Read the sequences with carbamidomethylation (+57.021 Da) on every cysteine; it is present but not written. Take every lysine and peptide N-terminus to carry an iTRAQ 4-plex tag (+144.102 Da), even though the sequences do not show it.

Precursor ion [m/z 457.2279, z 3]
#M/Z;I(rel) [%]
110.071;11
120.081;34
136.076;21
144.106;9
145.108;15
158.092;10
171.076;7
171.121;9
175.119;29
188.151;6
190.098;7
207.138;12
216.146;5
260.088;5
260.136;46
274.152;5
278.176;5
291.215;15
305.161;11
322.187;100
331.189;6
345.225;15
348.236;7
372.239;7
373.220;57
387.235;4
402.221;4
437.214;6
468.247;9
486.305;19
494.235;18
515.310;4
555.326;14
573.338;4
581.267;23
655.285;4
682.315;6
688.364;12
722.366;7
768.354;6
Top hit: DIISDTSGDFR (0.99)
Molecular formula: C55[13C]3H92N15[15N]O22; Species: Mus musculus; Observed mass: 1368.662 Da; Residues the ladder does not order: none
Assignments: imm. F at 120.081, whole tag at 145.108, y1-NH3 at 158.092, y1 at 175.119, internal-SGD at 260.088, b1 at 260.136, y2-NH3 at 305.161, y2 at 322.187, a2 at 345.225, b2 at 373.220, y3 at 437.214, b3 at 486.305, y4 at 494.235, b4-H2O at 555.326, b4 at 573.338, y5 at 581.267, y6 at 682.315, b5 at 688.364

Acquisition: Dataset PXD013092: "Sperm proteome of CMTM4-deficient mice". The sample under study is from Mus musculus. Proteins were cut into peptides with trypsin. Data acquired on Q Exactive.